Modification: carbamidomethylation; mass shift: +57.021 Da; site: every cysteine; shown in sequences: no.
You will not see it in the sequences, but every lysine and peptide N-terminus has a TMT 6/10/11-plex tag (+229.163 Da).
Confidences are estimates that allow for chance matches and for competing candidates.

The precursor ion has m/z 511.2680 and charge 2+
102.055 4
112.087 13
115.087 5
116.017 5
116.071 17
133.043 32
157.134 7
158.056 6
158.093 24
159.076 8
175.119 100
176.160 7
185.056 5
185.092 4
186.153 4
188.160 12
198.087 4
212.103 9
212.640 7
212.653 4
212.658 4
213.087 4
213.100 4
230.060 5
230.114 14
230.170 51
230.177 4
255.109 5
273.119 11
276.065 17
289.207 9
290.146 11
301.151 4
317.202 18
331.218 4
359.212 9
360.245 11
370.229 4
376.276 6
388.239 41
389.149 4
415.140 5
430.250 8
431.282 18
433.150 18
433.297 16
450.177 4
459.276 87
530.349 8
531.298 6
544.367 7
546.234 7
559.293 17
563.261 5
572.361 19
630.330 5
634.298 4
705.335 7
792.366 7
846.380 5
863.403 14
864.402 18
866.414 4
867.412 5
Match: SAALCDR [0.99]
Precursor error: -1.0 ppm
Share of listed intensity explained: 65%
Bond coverage: 6 of 6
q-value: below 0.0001
Neutral mass: 1020.521 Da
Marked peaks: imm. R-NH3 (112.087), imm. C(cam) (133.043), y1-NH3 (158.093), y1 (175.119), tag ion (230.170), y2-NH3 (273.119), CD internal (276.065), a1 (289.207), y2 (290.146), b1 (317.202), a2 (360.245), b2-H2O (370.229), b2 (388.239), LCD internal (389.149), a3 (431.282), y3-NH3 (433.150), y3 (450.177), b3 (459.276), a4 (544.367), y4-NH3 (546.234), y4 (563.261), b4 (572.361), y5 (634.298), y6 (705.335)

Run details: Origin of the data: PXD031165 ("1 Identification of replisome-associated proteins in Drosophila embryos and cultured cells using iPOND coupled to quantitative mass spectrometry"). Species: Drosophila melanogaster. Proteins were subjected to digestion with trypsin. Fragmentation was carried out by HCD.